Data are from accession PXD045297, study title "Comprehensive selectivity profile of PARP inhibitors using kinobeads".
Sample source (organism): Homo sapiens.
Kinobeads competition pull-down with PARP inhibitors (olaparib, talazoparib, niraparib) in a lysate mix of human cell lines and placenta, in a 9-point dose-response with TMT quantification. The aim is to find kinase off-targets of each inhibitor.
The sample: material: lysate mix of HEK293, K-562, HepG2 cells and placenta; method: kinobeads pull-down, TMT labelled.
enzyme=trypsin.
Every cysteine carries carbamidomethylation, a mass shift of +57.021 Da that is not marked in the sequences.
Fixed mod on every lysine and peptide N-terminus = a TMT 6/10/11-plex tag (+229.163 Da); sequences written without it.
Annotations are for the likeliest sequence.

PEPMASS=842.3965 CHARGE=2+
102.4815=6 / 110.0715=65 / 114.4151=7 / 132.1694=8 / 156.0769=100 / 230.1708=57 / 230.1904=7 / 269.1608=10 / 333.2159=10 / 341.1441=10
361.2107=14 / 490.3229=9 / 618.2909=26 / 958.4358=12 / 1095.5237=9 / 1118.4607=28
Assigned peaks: 156.0769: y1, 269.1608: y2, 361.2107: b1, 618.2909: b3, 958.4358: b6, 1118.4607: b7, 333.2159: a1, 341.1441: int PQD, 110.0715: immonium H, 230.1708: tag ion
Top hit: MPCPQDCPISLH
Estimated probability: 99%
Also possible: none
PTMs: only the fixed ones
Bond coverage: 6 of 11
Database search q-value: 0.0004
Species: Homo sapiens
Observed mass: 1682.778 Da
Cleavage: one end was not made by the enzyme